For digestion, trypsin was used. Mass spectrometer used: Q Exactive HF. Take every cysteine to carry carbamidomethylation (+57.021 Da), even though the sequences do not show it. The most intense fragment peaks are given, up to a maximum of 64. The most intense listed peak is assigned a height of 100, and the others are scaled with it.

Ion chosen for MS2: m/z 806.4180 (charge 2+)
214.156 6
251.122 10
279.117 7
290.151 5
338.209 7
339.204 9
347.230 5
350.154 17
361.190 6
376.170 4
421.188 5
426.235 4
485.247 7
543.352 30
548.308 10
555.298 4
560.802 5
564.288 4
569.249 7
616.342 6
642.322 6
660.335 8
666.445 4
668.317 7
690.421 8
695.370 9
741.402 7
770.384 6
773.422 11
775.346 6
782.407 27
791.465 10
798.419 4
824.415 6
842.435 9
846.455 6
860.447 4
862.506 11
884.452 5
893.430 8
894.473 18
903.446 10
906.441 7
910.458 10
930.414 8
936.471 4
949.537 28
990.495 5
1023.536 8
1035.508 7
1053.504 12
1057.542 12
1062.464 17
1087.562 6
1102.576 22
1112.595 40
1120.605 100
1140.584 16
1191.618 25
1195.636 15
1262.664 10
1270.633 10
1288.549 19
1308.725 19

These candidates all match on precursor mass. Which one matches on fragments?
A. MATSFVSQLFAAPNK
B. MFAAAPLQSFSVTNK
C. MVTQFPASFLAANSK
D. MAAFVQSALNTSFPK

B, sequence MFAAAPLQSFSVTNK.

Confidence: near certain
What each peak is:
y5	548.31
y6	695.37
y7	782.41
y8	910.46
y9	1023.54
y10	1120.61
y10^2	560.80
y11	1191.62
y12	1262.66
b2	279.12
b3	350.15
b4	421.19
y8-NH3	893.43
y10-H2O	1102.58
a2	251.12
internal FAA	290.15
internal PLQ	339.20
internal PLQS	426.24
internal PLQSFS	660.34